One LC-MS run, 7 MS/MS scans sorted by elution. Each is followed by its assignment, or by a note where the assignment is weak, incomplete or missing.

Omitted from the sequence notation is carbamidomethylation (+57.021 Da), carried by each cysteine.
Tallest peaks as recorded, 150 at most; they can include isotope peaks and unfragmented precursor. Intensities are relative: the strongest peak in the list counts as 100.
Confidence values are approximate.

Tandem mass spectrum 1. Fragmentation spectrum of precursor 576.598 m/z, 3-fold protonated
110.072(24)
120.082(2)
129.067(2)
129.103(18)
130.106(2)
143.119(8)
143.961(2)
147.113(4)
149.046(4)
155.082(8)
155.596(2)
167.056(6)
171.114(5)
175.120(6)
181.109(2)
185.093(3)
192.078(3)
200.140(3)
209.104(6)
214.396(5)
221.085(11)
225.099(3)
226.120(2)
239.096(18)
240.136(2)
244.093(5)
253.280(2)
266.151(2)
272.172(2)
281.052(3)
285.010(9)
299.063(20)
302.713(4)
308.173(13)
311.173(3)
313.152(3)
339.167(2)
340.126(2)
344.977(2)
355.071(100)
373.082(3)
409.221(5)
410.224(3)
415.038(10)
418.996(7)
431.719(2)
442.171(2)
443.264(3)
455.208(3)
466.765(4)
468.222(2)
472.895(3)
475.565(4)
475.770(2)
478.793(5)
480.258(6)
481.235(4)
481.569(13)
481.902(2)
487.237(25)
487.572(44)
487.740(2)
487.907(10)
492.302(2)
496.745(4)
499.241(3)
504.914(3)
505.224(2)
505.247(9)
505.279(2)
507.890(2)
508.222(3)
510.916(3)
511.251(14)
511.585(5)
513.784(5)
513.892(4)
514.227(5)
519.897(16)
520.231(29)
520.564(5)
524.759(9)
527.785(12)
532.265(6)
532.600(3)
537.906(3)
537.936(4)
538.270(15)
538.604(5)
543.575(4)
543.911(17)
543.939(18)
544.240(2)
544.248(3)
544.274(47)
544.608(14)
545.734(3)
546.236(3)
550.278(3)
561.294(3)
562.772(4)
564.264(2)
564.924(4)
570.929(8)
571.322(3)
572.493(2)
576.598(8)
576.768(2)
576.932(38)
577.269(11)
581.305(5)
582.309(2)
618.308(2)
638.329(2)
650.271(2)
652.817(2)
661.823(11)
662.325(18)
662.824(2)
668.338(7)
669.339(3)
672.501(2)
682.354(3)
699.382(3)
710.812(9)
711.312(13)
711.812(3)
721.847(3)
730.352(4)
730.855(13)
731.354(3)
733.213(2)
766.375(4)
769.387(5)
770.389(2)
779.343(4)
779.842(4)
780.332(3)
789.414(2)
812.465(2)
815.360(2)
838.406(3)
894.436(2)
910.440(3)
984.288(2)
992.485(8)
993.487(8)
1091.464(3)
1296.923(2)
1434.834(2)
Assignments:
mz,ion
110.072,imm(H)
120.082,imm(F)
143.119,a2
171.114,b2
175.120,y1
308.173,b3
409.221,y3
410.224,y3 13C
480.258,y4
496.745,y10-H3PO4++
519.897,y14+++
520.231,y14+++ 13C
520.564,y14+++ 13C2
543.575,y15+++
543.939,precursor-H3PO4+++
545.734,y10++
546.236,y10++ 13C
570.929,precursor-NH3+++
576.598,precursor+++
581.305,y5
582.309,y5 13C
618.308,y12-H3PO4++
638.329,b6
661.823,y13-H3PO4++
668.338,y6
669.339,y6 13C
710.812,y13++
711.312,y13++ 13C
711.812,y13++ 13C2
730.352,y14-H3PO4++
769.387,y7
770.389,y7 13C
779.343,y14++
779.842,y14++ 13C
838.406,y8-H3PO4
992.485,y10-H3PO4
993.487,y10-H3PO4 13C
Shortlist:
  VAHSDKPGS[Phospho]TSTASFR [0.95]
Elemental formula: C69H111N22O28P
Calculated mass: 1726.7676 Da
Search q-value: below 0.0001
Order not fixed by the main ion series: S4-K6, P7-S9, S14-F15

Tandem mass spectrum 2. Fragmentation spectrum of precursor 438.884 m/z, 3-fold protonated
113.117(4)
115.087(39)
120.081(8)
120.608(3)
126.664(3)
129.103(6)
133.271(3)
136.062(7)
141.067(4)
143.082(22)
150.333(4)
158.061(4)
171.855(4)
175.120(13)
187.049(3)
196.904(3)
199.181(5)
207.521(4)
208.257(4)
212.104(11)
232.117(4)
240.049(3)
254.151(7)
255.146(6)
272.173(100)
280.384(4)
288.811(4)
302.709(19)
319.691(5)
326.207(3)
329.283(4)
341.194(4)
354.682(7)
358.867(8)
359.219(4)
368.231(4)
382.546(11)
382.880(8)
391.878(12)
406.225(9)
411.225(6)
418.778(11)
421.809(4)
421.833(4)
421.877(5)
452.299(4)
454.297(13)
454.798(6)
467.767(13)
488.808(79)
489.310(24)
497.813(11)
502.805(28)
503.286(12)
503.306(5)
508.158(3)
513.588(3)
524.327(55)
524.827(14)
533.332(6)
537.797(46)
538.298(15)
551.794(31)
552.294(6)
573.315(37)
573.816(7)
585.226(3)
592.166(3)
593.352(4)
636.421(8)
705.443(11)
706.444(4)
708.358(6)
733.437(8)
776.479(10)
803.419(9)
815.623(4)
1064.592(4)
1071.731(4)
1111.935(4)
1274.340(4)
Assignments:
mz,ion
115.087,a2
143.082,b2
175.120,y1
212.104,b3-H3PO4
255.146,y2-NH3
272.173,y2
341.194,y3-H3PO4
354.682,y5++
406.225,precursor-H3PO4+++
411.225,y6++
418.778,y7-H3PO4++
454.297,y8-H3PO4++
454.798,y8-H3PO4++ 13C
467.767,y7++
503.286,y8++
537.797,y9-H3PO4++
538.298,y9-H3PO4++ 13C
573.315,y10-H3PO4++
573.816,y10-H3PO4++ 13C
708.358,y5
Shortlist:
  AAS[Phospho]ALLLRS[Phospho]PR [0.99]
Elemental formula: C50H93N17O20P2
Calculated mass: 1313.6258 Da
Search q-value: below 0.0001
Order not fixed by the main ion series: L7-S9

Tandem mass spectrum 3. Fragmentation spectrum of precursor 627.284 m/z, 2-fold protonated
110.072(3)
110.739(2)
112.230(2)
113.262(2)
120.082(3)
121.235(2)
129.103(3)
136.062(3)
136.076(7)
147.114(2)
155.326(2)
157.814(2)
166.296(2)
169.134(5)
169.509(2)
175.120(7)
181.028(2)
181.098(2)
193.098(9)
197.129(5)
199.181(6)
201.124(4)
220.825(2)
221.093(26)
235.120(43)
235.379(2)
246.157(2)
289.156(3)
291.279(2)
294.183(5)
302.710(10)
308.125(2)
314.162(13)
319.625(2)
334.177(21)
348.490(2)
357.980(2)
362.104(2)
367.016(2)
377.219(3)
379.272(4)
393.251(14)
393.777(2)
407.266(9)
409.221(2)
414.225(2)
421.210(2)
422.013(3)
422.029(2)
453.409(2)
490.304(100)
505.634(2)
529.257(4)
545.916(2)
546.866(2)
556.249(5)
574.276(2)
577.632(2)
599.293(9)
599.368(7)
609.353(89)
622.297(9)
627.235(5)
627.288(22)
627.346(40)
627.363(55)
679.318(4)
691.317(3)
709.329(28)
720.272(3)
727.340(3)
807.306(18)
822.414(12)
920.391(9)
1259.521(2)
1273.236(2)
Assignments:
mz,ion
136.076,imm(Y)
175.120,y1
193.098,a2
221.093,b2
246.157,y2
334.177,b3
409.221,y3
622.297,y6-H3PO4
627.288,precursor++
709.329,y7-H3PO4
720.272,y6
807.306,y7
822.414,y8-H3PO4
920.391,y8
Shortlist:
  GYLISGS[Phospho]SYAR [0.55]
  GYLISGSS[Phospho]YAR [0.40]
The doubt is over which residue is modified.

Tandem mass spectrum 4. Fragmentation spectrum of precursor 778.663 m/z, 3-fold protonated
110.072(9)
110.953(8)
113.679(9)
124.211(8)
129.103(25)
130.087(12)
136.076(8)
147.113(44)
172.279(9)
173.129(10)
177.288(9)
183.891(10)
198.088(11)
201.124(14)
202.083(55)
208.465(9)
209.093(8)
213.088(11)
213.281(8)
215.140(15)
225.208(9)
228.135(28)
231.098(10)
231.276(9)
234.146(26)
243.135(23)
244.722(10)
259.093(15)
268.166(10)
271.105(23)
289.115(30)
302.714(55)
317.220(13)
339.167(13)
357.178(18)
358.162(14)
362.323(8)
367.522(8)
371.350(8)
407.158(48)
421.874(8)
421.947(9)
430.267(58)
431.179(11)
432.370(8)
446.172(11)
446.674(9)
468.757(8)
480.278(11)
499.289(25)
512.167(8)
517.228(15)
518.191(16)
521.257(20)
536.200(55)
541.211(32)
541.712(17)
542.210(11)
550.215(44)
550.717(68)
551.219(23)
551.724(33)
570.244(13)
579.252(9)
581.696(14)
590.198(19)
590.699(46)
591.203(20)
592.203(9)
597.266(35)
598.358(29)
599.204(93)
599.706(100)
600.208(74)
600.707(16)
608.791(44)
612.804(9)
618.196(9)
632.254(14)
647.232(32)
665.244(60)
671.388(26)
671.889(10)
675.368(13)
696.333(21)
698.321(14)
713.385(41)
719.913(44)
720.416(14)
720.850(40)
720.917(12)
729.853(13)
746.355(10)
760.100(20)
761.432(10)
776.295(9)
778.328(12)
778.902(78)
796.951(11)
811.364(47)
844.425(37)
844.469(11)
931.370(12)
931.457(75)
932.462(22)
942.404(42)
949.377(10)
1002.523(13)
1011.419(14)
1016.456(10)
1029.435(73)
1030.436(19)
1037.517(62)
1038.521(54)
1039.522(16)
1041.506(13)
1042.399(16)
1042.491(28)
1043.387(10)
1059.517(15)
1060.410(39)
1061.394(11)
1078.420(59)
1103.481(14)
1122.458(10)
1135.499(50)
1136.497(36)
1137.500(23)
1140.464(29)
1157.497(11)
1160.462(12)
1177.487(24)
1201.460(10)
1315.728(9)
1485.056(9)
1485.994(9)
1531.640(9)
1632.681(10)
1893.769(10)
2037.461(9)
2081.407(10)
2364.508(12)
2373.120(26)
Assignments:
mz,ion
129.103,y1-H2O
130.087,y1-NH3
147.113,y1
202.083,b2
234.146,y2
271.105,b3-H2O
289.115,b3
339.167,int EVQ-H2O
357.178,int EVQ
358.162,int EEV
430.267,y4
431.179,int SLDD
499.289,y5-H3PO4
517.228,b5
570.244,y10-H2O++
579.252,y10++
597.266,y5
598.358,y6-H3PO4
632.254,b6
696.333,y6
713.385,y7-H3PO4
811.364,y7
844.425,y8-H3PO4
931.370,b9-H2O
931.457,y9-H3PO4
932.462,y9-H3PO4 13C
942.404,y8
949.377,b9
1011.419,y9-H2O
1029.435,y9
1030.436,y9 13C
1059.517,y10-H3PO4
1060.410,b10-H2O
1061.394,b10-NH3
1078.420,b10
1140.464,y10-NH3
1157.497,y10
1160.462,b11-NH3
1177.487,b11
Shortlist:
  SNSLDDSTEEVQSMDVS[Phospho]PVSK [0.99]
Elemental formula: C90H149N24O44PS
Calculated mass: 2332.9618 Da
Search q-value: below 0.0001
Order not fixed by the main ion series: S1-N2, L4-D5, S7-E9, P18-V19

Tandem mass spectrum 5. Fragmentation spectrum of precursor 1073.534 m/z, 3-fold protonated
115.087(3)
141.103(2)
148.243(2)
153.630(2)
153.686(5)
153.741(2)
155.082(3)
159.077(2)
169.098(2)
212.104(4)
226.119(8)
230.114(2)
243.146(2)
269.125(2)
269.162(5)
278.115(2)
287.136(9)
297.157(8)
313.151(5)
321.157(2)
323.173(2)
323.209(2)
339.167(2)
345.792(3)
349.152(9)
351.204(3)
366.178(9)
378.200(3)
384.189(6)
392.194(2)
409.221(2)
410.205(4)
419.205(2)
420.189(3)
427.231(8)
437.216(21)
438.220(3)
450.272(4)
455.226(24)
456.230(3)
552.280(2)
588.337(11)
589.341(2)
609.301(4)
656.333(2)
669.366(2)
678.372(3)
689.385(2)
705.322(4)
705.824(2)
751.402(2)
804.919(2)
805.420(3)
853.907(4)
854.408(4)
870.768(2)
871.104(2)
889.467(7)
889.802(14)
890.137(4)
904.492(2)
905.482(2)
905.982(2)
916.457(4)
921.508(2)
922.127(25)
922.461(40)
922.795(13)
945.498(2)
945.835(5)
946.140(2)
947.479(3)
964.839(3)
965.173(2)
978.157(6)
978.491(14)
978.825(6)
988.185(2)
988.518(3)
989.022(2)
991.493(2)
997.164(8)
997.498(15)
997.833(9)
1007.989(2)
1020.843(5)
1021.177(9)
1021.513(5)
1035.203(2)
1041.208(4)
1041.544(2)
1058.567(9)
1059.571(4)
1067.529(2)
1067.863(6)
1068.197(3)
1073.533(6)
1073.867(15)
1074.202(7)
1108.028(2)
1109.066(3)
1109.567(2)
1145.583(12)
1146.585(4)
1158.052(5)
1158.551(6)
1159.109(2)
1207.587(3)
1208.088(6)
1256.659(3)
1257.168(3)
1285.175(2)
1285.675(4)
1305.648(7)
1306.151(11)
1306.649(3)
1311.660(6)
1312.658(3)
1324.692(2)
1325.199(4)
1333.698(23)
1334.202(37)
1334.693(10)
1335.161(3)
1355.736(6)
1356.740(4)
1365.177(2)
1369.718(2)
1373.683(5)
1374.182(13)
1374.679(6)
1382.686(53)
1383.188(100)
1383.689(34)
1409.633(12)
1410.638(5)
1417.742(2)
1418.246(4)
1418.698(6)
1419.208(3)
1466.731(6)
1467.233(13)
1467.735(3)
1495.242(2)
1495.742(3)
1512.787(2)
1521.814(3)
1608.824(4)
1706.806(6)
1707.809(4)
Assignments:
mz,ion
141.103,int PA-CO
155.082,int GP
159.077,b2
169.098,int PA
212.104,b3-H2O
226.119,int AGP
230.114,b3
269.125,b4-H2O
287.136,b4
297.157,int AGPA
313.151,int SAGP
323.173,int GPAP
351.204,int PGPV
366.178,b5-H2O
378.200,y4
384.189,b5
427.231,a6
437.216,b6-H2O
438.220,b6-H2O 13C
450.272,int PGPVV
455.226,b6
456.230,b6 13C
552.280,b7
588.337,y6
589.341,y6 13C
609.301,b8
656.333,y14-H3PO4++
689.385,y7
705.322,y14++
705.824,y14++ 13C
804.919,y17-H3PO4++
805.420,b10
853.907,y17++
854.408,y17++ 13C
904.492,b11
905.482,b20++
905.982,b20++ 13C
947.479,y10
997.164,y31+++
997.498,y31+++ 13C
997.833,y31+++ 13C2
1020.843,y32+++
1021.177,y32+++ 13C
1021.513,y32+++ 13C2
1058.567,b13-H2O
1059.571,b13-H2O 13C
1067.529,precursor-H2O+++
1067.863,precursor-NH3+++
1068.197,precursor-NH3+++ 13C
1073.533,precursor+++
1073.867,precursor+++ 13C
1074.202,precursor+++ 13C2
1109.066,y23-H3PO4++
1109.567,y23-H3PO4++ 13C
1145.583,y12
1146.585,y12 13C
1158.052,y23++
1158.551,y23++ 13C
1207.587,y24++
1208.088,y24++ 13C
1256.659,y26-H3PO4++
1257.168,y26-H3PO4++ 13C
1285.175,y27-H3PO4++
1285.675,y27-H3PO4++ 13C
1305.648,y26++
1306.151,y26++ 13C
1306.649,y26++ 13C2
1311.660,y14-H3PO4
1312.658,y14-H3PO4 13C
1333.698,y28-H3PO4++
1334.202,y28-H3PO4++ 13C
1334.693,y28-H3PO4++ 13C2
1373.683,y28-H2O++
1374.182,y28-NH3++
1374.679,y28-NH3++ 13C
1382.686,y28++
1383.188,y28++ 13C
1383.689,y28++ 13C2
1409.633,y14
1410.638,y14 13C
1417.742,y30-H3PO4++
1418.246,y30-H3PO4++ 13C
1466.731,y30++
1467.233,y30++ 13C
1467.735,y30++ 13C2
1495.242,y31++
1495.742,y31++ 13C
1512.787,b17
1608.824,y17-H3PO4
1706.806,y17
1707.809,y17 13C
Shortlist:
  ASAGPAPGPVVTAEGLHPSLPS[Phospho]PTGNSTPLGSSK [0.90]
Elemental formula: C136H221N38O50P
Calculated mass: 3217.5656 Da
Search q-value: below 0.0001
Order not fixed by the main ion series: A1-S2, P9-V10, T12-H17, P18-L20, P21-S22, P23-T24, G25-S27, P29-L30, G31-K34

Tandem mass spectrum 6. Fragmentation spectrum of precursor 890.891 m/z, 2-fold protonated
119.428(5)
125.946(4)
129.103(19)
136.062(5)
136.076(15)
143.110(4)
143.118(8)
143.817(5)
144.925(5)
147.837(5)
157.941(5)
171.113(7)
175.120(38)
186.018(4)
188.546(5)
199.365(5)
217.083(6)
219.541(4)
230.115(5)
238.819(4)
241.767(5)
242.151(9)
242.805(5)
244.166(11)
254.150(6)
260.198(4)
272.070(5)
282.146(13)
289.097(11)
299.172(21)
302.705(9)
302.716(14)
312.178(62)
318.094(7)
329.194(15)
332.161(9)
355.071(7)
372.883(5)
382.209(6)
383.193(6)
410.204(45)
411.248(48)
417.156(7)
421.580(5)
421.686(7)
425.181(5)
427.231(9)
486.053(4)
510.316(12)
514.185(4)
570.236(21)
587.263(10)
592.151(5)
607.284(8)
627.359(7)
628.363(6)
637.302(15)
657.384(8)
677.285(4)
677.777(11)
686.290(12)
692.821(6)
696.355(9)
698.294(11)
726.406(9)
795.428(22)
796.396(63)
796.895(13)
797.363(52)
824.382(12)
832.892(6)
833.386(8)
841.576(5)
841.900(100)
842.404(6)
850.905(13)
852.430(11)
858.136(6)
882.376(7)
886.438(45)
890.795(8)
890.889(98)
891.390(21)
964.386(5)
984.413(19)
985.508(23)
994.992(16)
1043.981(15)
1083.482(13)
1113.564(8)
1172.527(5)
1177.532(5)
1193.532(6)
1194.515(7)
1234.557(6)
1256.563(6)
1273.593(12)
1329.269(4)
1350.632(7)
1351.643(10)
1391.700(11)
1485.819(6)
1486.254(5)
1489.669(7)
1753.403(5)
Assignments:
mz,ion
143.118,int GL-CO
171.113,int GL
175.120,y1
242.151,int LQ
254.150,a3
282.146,b3
289.097,int QC
299.172,int GLQ
312.178,y2
382.209,a4
410.204,b4
411.248,y3
417.156,int QCQ
510.316,y4
570.236,b5
637.302,y10-H3PO4++
657.384,y5
677.285,y10-H2O++
677.777,y10-NH3++
686.290,y10++
698.294,b6
726.406,y6-H3PO4
797.363,b7
824.382,y6
841.900,precursor-H3PO4++
842.404,precursor-H3PO4++ 13C
882.376,precursor-NH3++
886.438,y7-H3PO4
890.889,precursor++
891.390,precursor++ 13C
984.413,y7
985.508,y8-H3PO4
1083.482,y8
1113.564,y9-H3PO4
1193.532,y9-H2O
1194.515,y9-NH3
1273.593,y10-H3PO4
Shortlist:
  [Gln->pyro-Glu]-QGLQCQVCS[Phospho]FVVHR [0.99]
Elemental formula: C72H114N23O24PS2
Calculated mass: 1779.7586 Da
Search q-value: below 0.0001
Order not fixed by the main ion series: Q1-L3

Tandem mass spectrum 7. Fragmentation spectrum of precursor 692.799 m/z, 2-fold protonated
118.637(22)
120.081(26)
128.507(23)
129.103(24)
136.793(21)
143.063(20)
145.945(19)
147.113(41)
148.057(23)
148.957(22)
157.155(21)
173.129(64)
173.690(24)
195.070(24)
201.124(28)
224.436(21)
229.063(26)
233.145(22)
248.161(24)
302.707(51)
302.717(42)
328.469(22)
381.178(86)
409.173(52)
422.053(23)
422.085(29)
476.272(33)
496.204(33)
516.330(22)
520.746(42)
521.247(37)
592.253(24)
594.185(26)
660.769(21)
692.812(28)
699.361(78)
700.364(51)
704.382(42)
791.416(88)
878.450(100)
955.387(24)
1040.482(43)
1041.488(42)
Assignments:
mz,ion
129.103,y1-H2O
147.113,y1
409.173,b4-H3PO4
476.272,y4
496.204,b5-H3PO4
594.185,b5
704.382,y6
791.416,y7
878.450,y8
Shortlist:
  [Gln->pyro-Glu]-QDS[Phospho]LSSEVDTLK [0.90]
Elemental formula: C54H90N13O27P
Calculated mass: 1383.5807 Da
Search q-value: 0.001
Order not fixed by the main ion series: Q1-L4, E7-V8, D9-L11

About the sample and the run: The sample analysed here came from Homo sapiens. Sample conditions: material: brain tissue, perirhinal cortex; clinical group: Alzheimer's disease (Braak stage III-IV); extract: Fe(III)-IMAC phosphopeptide enrichment. Proteolysis was carried out with trypsin. Note that the data were acquired on Q Exactive HF with HCD fragmentation.